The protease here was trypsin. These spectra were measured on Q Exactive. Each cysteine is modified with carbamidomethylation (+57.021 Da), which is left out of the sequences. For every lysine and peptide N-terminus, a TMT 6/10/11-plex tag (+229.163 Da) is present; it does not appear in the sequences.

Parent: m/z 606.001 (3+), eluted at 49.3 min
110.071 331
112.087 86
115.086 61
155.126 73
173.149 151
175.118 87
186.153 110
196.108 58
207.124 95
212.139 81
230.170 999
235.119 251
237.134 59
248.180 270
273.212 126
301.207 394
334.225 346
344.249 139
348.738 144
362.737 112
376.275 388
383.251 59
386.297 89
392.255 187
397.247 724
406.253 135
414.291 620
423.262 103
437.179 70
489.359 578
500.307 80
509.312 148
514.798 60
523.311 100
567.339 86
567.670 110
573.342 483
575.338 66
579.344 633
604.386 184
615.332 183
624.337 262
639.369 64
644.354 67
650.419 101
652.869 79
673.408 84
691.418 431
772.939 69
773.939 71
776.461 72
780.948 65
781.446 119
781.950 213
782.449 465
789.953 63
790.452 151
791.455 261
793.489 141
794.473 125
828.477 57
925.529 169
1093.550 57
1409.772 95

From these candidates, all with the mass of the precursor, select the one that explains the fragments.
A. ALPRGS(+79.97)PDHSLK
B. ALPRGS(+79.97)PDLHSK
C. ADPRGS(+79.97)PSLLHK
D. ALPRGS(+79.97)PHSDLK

Answer: D
b and y ions matched in the spectrum: 8 for A, 7 for B, 2 for C and 10 for D.

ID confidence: 99%
Peak assignments:
imm(H): 110.07
imm(R-NH3): 112.09
PH-CO internal: 207.12
tag ion: 230.17
PH internal: 235.12
a(1)+: 273.21
b(1)+: 301.21
b(4)++: 334.23
b(5)++: 362.74
y(1)+: 376.28
a(2)+: 386.30
b(6)-H3PO4++: 397.25
b(2)+: 414.29
PHSD internal: 437.18
y(2)+: 489.36
precursor-H3PO4+++: 573.34
y(3)+: 604.39
b(10)-H3PO4++: 615.33
b(4)-NH3+: 650.42
y(10)-H3PO4++: 652.87
y(4)-H2O+: 673.41
y(4)+: 691.42
b(6)-H3PO4+: 793.49
y(5)+: 828.48
y(6)+: 925.53